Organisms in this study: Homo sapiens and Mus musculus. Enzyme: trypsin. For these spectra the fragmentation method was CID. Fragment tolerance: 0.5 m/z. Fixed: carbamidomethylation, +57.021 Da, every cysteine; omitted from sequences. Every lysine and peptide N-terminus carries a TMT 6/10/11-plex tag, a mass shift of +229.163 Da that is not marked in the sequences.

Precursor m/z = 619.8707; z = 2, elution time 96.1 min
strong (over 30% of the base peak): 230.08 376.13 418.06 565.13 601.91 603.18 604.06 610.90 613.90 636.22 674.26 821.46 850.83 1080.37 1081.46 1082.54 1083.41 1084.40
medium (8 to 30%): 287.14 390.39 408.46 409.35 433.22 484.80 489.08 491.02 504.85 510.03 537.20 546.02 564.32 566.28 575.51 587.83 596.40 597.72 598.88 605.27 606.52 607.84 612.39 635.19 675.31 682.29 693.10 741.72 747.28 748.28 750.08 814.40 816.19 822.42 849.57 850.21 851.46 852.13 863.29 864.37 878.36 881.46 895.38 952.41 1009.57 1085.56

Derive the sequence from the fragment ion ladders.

Neutral mass 1237.727 Da (precursor m/z 619.8707, 2+).

y series | from C-terminus | start H2O + H+ (19.018):
y1 376.13: +357.11 = K(+229.16)
y2 489.08: +112.95 = L/I
y(n) 603.18: +114.10 = maybe N, or G + G
y(n) 674.26: +71.08 = A
y(n) 821.46: +147.20 = F
y(n) 952.41: +130.95 = M
Step from the last y ion to MH+: 286.32 = G with the terminal +229.16

b series, reading in from the N-terminus, initial value a proton (1.007):
b1 287.14: +286.13 = G with the terminal +229.16
b2 418.06: +130.92 = M
b3 565.13: +147.07 = F
b4 636.22: +71.09 = A
b5 693.10: +56.88 = G
b6 750.08: +56.98 = G
b7 863.29: +113.21 = L/I
What remains between the final b ion and the whole peptide (MH+, less water)? 357.43 = K(+229.16)

GMFAGGLK is the matched peptide, and its calculated mass is 1237.726 Da. Note that the steps do not separate L from I.

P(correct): 99%
Fragment assignments: {"p-H2O++": 610.90, "y5": 674.26, "y4": 603.18, "y1": 376.13, "b3": 565.13, "y6": 821.46, "b4": 636.22, "b2": 418.06, "b6": 750.08, "b1": 287.14, "a3": 537.20, "b3 isotope": 566.28, "b7": 863.29, "b5": 693.10, "y5 isotope": 675.31, "y2": 489.08, "y7": 952.41, "b7 isotope": 864.37, "y6 isotope": 822.42}